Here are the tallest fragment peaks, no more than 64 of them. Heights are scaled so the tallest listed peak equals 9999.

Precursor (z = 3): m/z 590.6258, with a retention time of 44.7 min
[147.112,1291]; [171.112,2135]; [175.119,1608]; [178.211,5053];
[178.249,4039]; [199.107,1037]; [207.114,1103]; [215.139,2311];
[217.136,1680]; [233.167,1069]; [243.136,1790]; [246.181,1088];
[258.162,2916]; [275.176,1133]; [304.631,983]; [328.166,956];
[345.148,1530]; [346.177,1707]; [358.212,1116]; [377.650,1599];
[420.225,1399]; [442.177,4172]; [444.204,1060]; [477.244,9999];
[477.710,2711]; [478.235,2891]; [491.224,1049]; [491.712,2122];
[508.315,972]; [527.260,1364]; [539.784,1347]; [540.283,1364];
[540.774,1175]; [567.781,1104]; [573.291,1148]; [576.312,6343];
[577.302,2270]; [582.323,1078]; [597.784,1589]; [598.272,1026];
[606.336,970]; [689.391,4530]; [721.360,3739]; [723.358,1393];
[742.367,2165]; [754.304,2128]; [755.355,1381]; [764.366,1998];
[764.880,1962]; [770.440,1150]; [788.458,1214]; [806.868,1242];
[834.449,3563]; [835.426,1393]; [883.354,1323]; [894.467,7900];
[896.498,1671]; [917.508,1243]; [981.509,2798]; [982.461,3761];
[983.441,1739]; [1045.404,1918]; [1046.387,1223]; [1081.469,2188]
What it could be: {"LEASSIDEVVLVGGSTR plus a calcium ion in place of two protons (+37.947 Da), site not determined": 0.90}
Neutral mass: 1768.856 Da
Annotated peaks: y1 at 175.119; a2 at 215.139; b2 at 243.136; y3-NH3 at 346.177; y4 at 420.225; y5 at 477.244; y6 at 576.312; y7 at 689.391; b7 at 754.304; y15-H2O^2+ at 755.355; y15^2+ at 764.366; y8-H2O at 770.440; y8 at 788.458; b10 at 1081.469

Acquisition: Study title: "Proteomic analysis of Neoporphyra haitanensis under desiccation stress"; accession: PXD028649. The sample derives from Pyropia haitanensis. Recorded for this sample: material: thalli; treatment: desiccation to 5% relative water content. The sample was digested using trypsin. The instrument in this experiment was Orbitrap Fusion Lumos; ions were fragmented by HCD.